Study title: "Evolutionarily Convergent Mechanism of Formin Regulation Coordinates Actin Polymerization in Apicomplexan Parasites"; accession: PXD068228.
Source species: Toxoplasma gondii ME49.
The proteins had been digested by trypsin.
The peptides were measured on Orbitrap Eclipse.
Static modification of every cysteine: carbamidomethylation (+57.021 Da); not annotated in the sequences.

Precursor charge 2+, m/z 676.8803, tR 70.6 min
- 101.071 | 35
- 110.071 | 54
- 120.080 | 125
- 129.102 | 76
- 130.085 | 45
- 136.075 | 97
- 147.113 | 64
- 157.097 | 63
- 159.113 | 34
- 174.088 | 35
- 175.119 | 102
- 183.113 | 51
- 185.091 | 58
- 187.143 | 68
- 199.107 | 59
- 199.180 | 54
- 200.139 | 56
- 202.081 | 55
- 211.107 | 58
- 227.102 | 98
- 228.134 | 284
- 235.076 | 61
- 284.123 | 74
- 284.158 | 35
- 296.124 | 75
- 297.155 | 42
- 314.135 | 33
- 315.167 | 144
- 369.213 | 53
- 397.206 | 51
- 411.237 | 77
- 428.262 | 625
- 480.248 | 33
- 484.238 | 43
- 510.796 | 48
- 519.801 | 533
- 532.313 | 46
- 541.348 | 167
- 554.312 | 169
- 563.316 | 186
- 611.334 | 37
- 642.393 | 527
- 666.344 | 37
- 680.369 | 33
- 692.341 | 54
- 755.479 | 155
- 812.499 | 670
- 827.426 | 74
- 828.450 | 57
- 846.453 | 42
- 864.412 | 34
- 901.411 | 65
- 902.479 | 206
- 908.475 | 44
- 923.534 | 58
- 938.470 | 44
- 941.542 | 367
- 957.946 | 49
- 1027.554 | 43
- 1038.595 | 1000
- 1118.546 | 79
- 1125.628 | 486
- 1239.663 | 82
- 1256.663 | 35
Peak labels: 129.10: int. GV-CO; 157.10: int. GV; 174.09: int. NS-CO; 175.12: y1; 185.09: int. SP; 199.11: int. PE-CO; 200.14: a2; 202.08: int. NS; 211.11: b2-NH3; 227.10: int. PE; 228.13: b2; 284.12: int. PEG; 296.12: int. SPE-H2O; 297.16: b3-H2O; 314.14: int. SPE; 315.17: b3; 369.21: int. TIPG; 397.21: int. PEGL; 411.24: y4-NH3; 428.26: y4; 510.80: y10-H2O^2+; 519.80: y10^2+; 541.35: y5; 554.31: y11-H2O^2+; 563.32: y11^2+; 611.33: y12-H2O^2+; 642.39: y6; 755.48: y7; 812.50: y8; 908.48: b9-NH3; 923.53: y9-H2O; 941.54: y9; 1038.60: y10; 1125.63: y11; 1239.66: y12
Likeliest peptide: INSPEGLTIPGVR
How sure: 0.99
Modified residues: none
Elemental formula: C59H101N17O19
From protein: Rhoptry neck protein RON8 (RON8, S8F1T4)
Residues: 2141-2153
Taxon: Toxoplasma gondii